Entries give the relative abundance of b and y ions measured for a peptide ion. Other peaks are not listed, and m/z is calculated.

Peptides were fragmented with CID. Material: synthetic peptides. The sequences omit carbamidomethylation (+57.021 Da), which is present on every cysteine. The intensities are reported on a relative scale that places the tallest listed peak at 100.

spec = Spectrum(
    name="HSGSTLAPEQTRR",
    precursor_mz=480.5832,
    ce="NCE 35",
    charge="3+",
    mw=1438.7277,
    mz_array=[141.563, 166.114, 175.119, 185.079, 216.638, 225.098, 235.603, 280.667, 282.120, 292.145, 327.664, 331.220, 345.188, 369.152, 376.190, 393.714, 429.233, 432.268, 440.712, 470.199, 485.775, 504.741, 536.299, 555.265, 560.326, 579.815, 583.283, 608.326, 633.315, 651.842, 654.321, 689.369, 751.373, 786.422, 857.459, 880.416, 970.543, 1008.474],
    intensity_array=[1, 1, 2, 1, 1, 11, 1, 5, 1, 1, 1, 1, 1, 1, 1, 6, 2, 1, 1, 2, 1, 1, 3, 1, 2, 5, 3, 45, 6, 100, 4, 1, 1, 1, 1, 1, 1, 1],
    ann=["b3^2+", "y2^2+", "y1", "b4^2+", "y3^2+", "b2", "b5^2+", "y4^2+", "b3", "b6^2+", "b7^2+", "y2", "y5^2+", "b4", "b8^2+", "y6^2+", "y7^2+", "y3", "b9^2+", "b5", "y8^2+", "b10^2+", "y9^2+", "b11^2+", "y4", "y10^2+", "b6", "y11^2+", "b12^2+", "y12^2+", "b7", "y5", "b8", "y6", "y7", "b9", "y8", "b10"]
)

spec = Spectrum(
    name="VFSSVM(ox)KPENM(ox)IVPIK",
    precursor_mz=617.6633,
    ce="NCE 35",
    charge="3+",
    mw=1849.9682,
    mz_array=[228.663, 247.144, 260.197, 285.205, 334.176, 357.250, 398.207, 415.744, 421.208, 456.318, 480.265, 511.255, 520.277, 528.792, 568.276, 569.402, 592.839, 641.794, 666.357, 667.312, 698.336, 715.891, 716.438, 747.870, 759.407, 795.407, 796.397, 802.923, 830.480, 852.939, 876.457, 892.460, 959.523, 1021.502, 1056.576, 1184.671],
    intensity_array=[1, 8, 1, 1, 2, 2, 1, 1, 1, 1, 1, 1, 2, 1, 1, 1, 3, 1, 19, 3, 1, 8, 8, 3, 14, 1, 1, 100, 1, 1, 5, 1, 1, 1, 1, 1],
    ann=["y4^2+", "b2", "y2", "y5^2+", "b3", "y3", "b7^2+", "y7^2+", "b4", "y4", "y8^2+", "b9^2+", "b5", "y9^2+", "b10^2+", "y5", "y10^2+", "b11^2+", "y11^2+", "b6", "b12^2+", "y12^2+", "y6", "b13^2+", "y13^2+", "b7", "b14^2+", "y14^2+", "y7", "b15^2+", "y15^2+", "b8", "y8", "b9", "y9", "y10"]
)

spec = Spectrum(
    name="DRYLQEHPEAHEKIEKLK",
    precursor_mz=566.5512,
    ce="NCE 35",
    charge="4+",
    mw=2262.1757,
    mz_array=[173.116, 210.811, 218.103, 253.509, 259.171, 260.197, 272.135, 296.524, 314.819, 342.210, 347.170, 365.889, 379.760, 388.292, 390.184, 403.196, 441.254, 444.282, 459.550, 471.725, 486.940, 502.564, 512.811, 517.334, 520.251, 545.262, 548.283, 548.330, 582.957, 584.773, 610.335, 620.291, 625.971, 630.419, 661.377, 664.690, 668.669, 676.341, 688.821, 706.364, 716.724, 729.907, 753.342, 758.513, 794.428, 805.384, 817.390, 858.457, 873.932, 887.556, 938.453, 942.443, 1002.500, 1024.615, 1074.582, 1095.652, 1168.538, 1224.695, 1239.575, 1321.747, 1376.634, 1458.806, 1505.677],
    intensity_array=[1, 1, 1, 1, 3, 8, 3, 1, 2, 1, 4, 2, 8, 6, 2, 3, 15, 13, 3, 71, 11, 19, 9, 36, 8, 76, 61, 61, 23, 17, 9, 26, 20, 41, 100, 9, 73, 23, 32, 85, 5, 7, 43, 12, 4, 45, 7, 1, 5, 4, 9, 26, 1, 1, 1, 2, 2, 1, 3, 1, 1, 1, 1],
    ann=["y4^3+", "y5^3+", "b3^2+", "y6^3+", "y4^2+", "y2", "b2", "y7^3+", "b7^3+", "y8^3+", "b8^3+", "y9^3+", "y6^2+", "y3", "b9^3+", "b6^2+", "y11^3+", "y7^2+", "b11^3+", "b7^2+", "y12^3+", "b12^3+", "y8^2+", "y4", "b8^2+", "b13^3+", "b4", "y9^2+", "b14^3+", "b9^2+", "y15^3+", "b10^2+", "b15^3+", "y5", "y11^2+", "y16^3+", "b16^3+", "b5", "b11^2+", "b17^3+", "y17^3+", "y12^2+", "b12^2+", "y6", "y13^2+", "b6", "b13^2+", "y14^2+", "b14^2+", "y7", "b15^2+", "b7", "b16^2+", "y8", "y17^2+", "y9", "b9", "y10", "b10", "y11", "b11", "y12", "b12"]
)

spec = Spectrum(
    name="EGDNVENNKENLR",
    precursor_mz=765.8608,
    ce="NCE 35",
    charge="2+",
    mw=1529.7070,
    mz_array=[288.203, 302.098, 387.217, 402.246, 416.141, 444.238, 508.760, 515.210, 531.289, 558.294, 565.241, 615.315, 644.252, 659.383, 672.829, 678.805, 701.339, 758.295, 773.426, 872.338, 887.469, 1000.433, 1016.512, 1115.580, 1129.476, 1229.623, 1243.519, 1344.650, 1356.603],
    intensity_array=[9, 2, 6, 38, 3, 1, 4, 9, 58, 15, 2, 92, 7, 26, 20, 14, 67, 9, 19, 11, 64, 28, 100, 15, 35, 2, 2, 3, 10],
    ann=["y2", "b3", "y6^2+", "y3", "b4", "y7^2+", "y8^2+", "b5", "y4", "y9^2+", "b10^2+", "y10^2+", "b6", "y5", "y11^2+", "b12^2+", "y12^2+", "b7", "y6", "b8", "y7", "b9", "y8", "y9", "b10", "y10", "b11", "y11", "b12"]
)

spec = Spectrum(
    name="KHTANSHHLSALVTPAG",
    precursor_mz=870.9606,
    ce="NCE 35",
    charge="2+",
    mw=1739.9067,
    mz_array=[244.129, 266.161, 345.177, 367.209, 438.246, 444.245, 457.223, 483.274, 552.289, 557.281, 557.329, 592.800, 595.320, 628.366, 639.321, 649.342, 652.341, 698.876, 715.398, 738.384, 749.400, 776.380, 797.926, 806.913, 828.483, 833.445, 913.439, 965.541, 1026.523, 1102.600, 1113.555, 1184.592, 1189.632, 1297.676, 1303.675, 1374.712, 1396.744, 1475.760, 1497.792, 1612.819],
    intensity_array=[1, 1, 13, 1, 1, 1, 1, 1, 2, 3, 3, 7, 1, 2, 2, 14, 1, 53, 2, 2, 100, 7, 9, 15, 2, 28, 4, 5, 10, 1, 2, 7, 1, 8, 2, 2, 26, 4, 12, 1],
    ann=["y3", "b2", "y4", "b3", "b4", "y5", "b8^2+", "y10^2+", "b5", "b10^2+", "y6", "b11^2+", "y12^2+", "y7", "b6", "b12^2+", "y13^2+", "b13^2+", "y8", "y15^2+", "b14^2+", "b7", "b15^2+", "y16^2+", "y9", "b16^2+", "b8", "y10", "b9", "y11", "b10", "b11", "y12", "b12", "y13", "y14", "b13", "y15", "b14", "y16"]
)

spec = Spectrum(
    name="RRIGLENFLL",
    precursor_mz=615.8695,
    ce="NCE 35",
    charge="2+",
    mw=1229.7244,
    mz_array=[245.186, 298.703, 313.210, 363.224, 392.254, 420.246, 426.294, 483.315, 493.780, 506.297, 550.322, 596.399, 635.340, 725.442, 748.424, 805.445, 839.485, 918.529, 986.553, 1074.631, 1099.637],
    intensity_array=[7, 4, 4, 63, 1, 39, 2, 2, 52, 2, 100, 4, 1, 11, 1, 4, 3, 3, 4, 4, 1],
    ann=["y2", "b5^2+", "b2", "b6^2+", "y3", "b7^2+", "b3", "b4", "b8^2+", "y4", "b9^2+", "b5", "y5", "b6", "y6", "y7", "b7", "y8", "b8", "y9", "b9"]
)

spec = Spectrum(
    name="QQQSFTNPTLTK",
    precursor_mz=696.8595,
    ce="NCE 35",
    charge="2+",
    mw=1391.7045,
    mz_array=[248.160, 257.124, 337.198, 361.245, 385.183, 461.256, 462.292, 472.215, 559.345, 568.801, 619.283, 673.388, 720.331, 774.436, 834.374, 921.504, 931.427, 1008.536, 1032.474, 1136.595, 1145.559, 1246.606, 1264.653],
    intensity_array=[19, 6, 1, 10, 4, 2, 6, 5, 100, 13, 5, 41, 5, 70, 7, 30, 2, 32, 4, 17, 8, 4, 2],
    ann=["y2", "b2", "y6^2+", "y3", "b3", "y8^2+", "y4", "b4", "y5", "y10^2+", "b5", "y6", "b6", "y7", "b7", "y8", "b8", "y9", "b9", "y10", "b10", "b11", "y11"]
)

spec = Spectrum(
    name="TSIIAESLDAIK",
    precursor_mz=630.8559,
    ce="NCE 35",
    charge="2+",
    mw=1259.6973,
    mz_array=[189.087, 260.197, 302.171, 331.234, 388.213, 415.255, 446.261, 480.274, 486.292, 536.816, 559.345, 580.332, 615.335, 646.377, 702.367, 775.420, 815.451, 846.457, 930.478, 959.541, 1001.515, 1072.625, 1114.599, 1159.657],
    intensity_array=[1, 3, 18, 6, 1, 19, 27, 2, 11, 24, 13, 2, 6, 29, 4, 51, 6, 100, 5, 57, 5, 13, 19, 1],
    ann=["b2", "y2", "b3", "y3", "y7^2+", "b4", "y4", "y9^2+", "b5", "y10^2+", "y5", "y11^2+", "b6", "y6", "b7", "y7", "b8", "y8", "b9", "y9", "b10", "y10", "b11", "y11"]
)

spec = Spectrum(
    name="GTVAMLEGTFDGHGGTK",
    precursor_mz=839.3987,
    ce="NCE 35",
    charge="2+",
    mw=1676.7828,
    mz_array=[248.160, 258.145, 305.182, 329.182, 362.203, 409.693, 460.217, 460.222, 488.728, 499.262, 553.249, 556.284, 573.307, 609.791, 671.311, 675.311, 687.311, 702.349, 710.830, 759.371, 760.364, 766.346, 810.888, 818.379, 860.418, 919.427, 976.448, 1007.487, 1105.491, 1122.514, 1179.535, 1218.575, 1316.594, 1349.615, 1373.615, 1420.653, 1430.637, 1519.721, 1531.685],
    intensity_array=[1, 1, 3, 4, 13, 2, 6, 6, 1, 10, 4, 36, 8, 6, 23, 25, 3, 15, 29, 5, 14, 3, 3, 40, 4, 24, 100, 2, 68, 10, 2, 42, 15, 15, 5, 4, 2, 1, 4],
    ann=["y2", "b3", "y3", "b4", "y4", "y8^2+", "y9^2+", "b5", "y10^2+", "y5", "y11^2+", "y6", "b6", "y12^2+", "y7", "y13^2+", "b14^2+", "b7", "y14^2+", "b8", "y15^2+", "b16^2+", "y16^2+", "y8", "b9", "y9", "y10", "b10", "y11", "b11", "b12", "y12", "b13", "y13", "b14", "y14", "b15", "y15", "b16"]
)

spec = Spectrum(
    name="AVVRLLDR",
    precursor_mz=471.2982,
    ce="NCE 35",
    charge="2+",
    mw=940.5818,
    mz_array=[171.113, 175.119, 270.181, 270.187, 290.146, 326.729, 336.711, 384.242, 386.245, 403.230, 426.282, 435.780, 516.314, 539.366, 652.450, 672.415, 767.477, 771.484, 870.552],
    intensity_array=[5, 46, 1, 1, 4, 1, 1, 2, 4, 5, 6, 2, 13, 2, 9, 1, 100, 1, 1],
    ann=["b2", "y1", "b3", "b5^2+", "y2", "b6^2+", "y5^2+", "b7^2+", "y6^2+", "y3", "b4", "y7^2+", "y4", "b5", "b6", "y5", "b7", "y6", "y7"]
)

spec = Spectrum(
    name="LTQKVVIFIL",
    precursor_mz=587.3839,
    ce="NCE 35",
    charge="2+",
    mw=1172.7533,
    mz_array=[215.139, 245.186, 285.684, 343.198, 392.254, 416.289, 465.295, 471.293, 480.318, 505.338, 521.837, 570.361, 604.407, 669.429, 703.475, 782.513, 831.570, 929.582, 959.629, 1042.666, 1060.677],
    intensity_array=[1, 9, 1, 2, 14, 1, 29, 5, 3, 10, 100, 9, 2, 19, 2, 28, 2, 34, 4, 6, 1],
    ann=["b2", "y2", "b5^2+", "b3", "y3", "y7^2+", "b8^2+", "b4", "y8^2+", "y4", "b9^2+", "b5", "y5", "b6", "y6", "b7", "y7", "b8", "y8", "b9", "y9"]
)

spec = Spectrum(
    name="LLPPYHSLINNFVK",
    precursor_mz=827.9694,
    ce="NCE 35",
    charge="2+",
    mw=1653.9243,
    mz_array=[246.181, 324.228, 393.250, 421.281, 461.263, 507.293, 536.301, 584.344, 617.833, 621.336, 666.359, 714.885, 721.403, 734.420, 754.917, 771.427, 808.435, 847.504, 921.519, 934.536, 1034.603, 1071.595, 1148.646, 1234.658, 1262.689, 1331.711, 1409.758, 1428.763, 1508.826],
    intensity_array=[1, 1, 1, 1, 1, 1, 1, 1, 1, 1, 1, 100, 1, 1, 1, 1, 1, 1, 1, 1, 1, 1, 1, 1, 1, 1, 1, 1, 1],
    ann=["y2", "b3", "y3", "b4", "b8^2+", "y4", "y9^2+", "b5", "y10^2+", "y5", "y11^2+", "y12^2+", "b6", "y6", "b13^2+", "y13^2+", "b7", "y7", "b8", "y8", "b9", "y9", "b10", "y10", "b11", "y11", "b12", "y12", "b13"]
)